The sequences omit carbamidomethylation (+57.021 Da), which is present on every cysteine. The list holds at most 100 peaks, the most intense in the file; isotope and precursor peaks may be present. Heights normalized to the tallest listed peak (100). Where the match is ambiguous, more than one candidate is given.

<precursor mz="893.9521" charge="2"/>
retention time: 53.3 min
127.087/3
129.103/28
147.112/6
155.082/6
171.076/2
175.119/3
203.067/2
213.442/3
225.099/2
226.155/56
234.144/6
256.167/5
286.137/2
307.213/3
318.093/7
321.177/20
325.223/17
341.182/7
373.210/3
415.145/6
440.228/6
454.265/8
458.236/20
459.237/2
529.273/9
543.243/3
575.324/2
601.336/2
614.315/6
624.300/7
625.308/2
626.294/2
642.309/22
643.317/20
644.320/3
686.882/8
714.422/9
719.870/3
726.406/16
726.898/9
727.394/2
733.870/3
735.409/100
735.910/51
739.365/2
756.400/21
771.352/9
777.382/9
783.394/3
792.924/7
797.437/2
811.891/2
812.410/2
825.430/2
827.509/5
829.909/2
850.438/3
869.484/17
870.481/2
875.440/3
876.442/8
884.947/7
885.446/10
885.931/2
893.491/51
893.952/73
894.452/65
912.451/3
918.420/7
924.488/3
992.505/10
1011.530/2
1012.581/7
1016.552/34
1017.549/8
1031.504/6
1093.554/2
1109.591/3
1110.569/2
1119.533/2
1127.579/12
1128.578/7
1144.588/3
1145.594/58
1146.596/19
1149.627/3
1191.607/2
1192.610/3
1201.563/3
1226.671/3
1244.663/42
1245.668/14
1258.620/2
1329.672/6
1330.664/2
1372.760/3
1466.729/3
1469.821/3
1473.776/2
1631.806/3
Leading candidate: SDDPKVEFLLNAHSSK
Certainty: 99%
Not ruled out: none
Precursor mass error: -0.0 ppm
Share of listed intensity explained: 80%
Bond coverage: 15 of 15
Protein match: Collagen alpha-3(VI) chain (COL6A3, P12111)
Location: 1277-1292
Organism: Homo sapiens
Neutral mass: 1785.890 Da
Order taken from the database: none
Labelled peaks: y13^2 (735.409) | parent^2 (893.952) | parent^2 13C (894.452) | y10 (1145.594) | int PK (226.155) | y13^2 13C (735.910) | y11 (1244.663) | y9 (1016.552) | y1-H2O (129.103) | b6 (642.309) | y7 (756.400) | y3 (321.177) | y4 (458.236) | y10 13C (1146.596) | y8 (869.484) | int PKV (325.223) | y13-H2O^2 (726.406) | y11 13C (1245.668) | parent-NH3^2 (885.446) | b14^2 (777.382) | int PKVEFL (714.422) | b7 (771.352) | y5 (529.273) | y13-NH3^2 (726.898) | y12^2 (686.882) | y9 13C (1017.549) | int PKVE (454.265) | parent-H2O^2 (884.947) | b3 (318.093) | b6-H2O (624.300) | y14^2 (792.924) | int DPK (341.182) | b8 (918.420) | a6 (614.315) | y2 (234.144) | y1 (147.112) | y4-H2O (440.228) | b12 (1329.672) | b4 (415.145) | b9 (1031.504) | y15^2 (850.438) | b10 (1144.588) | b13 (1466.729) | y12 (1372.760) | b5 (543.243) | b13^2 (733.870) | y13 (1469.821) | int HS (225.099) | b15-H2O^2 (811.891) | int PKVEF (601.336) | y8 13C (870.481) | y4 13C (459.237) | b2 (203.067) | b11 (1258.620) | b6-H2O 13C (625.308) | y6-NH3 (626.294) | y13-NH3^2 13C (727.394)

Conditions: Origin (species): Homo sapiens. Conditions of this sample: material: lung tissue; clinical group: adjacent non-malignant lung tissue; method: nanoLC-MS/MS, Q Exactive Plus, data-dependent, label-free. MS/MS fragmentation: HCD.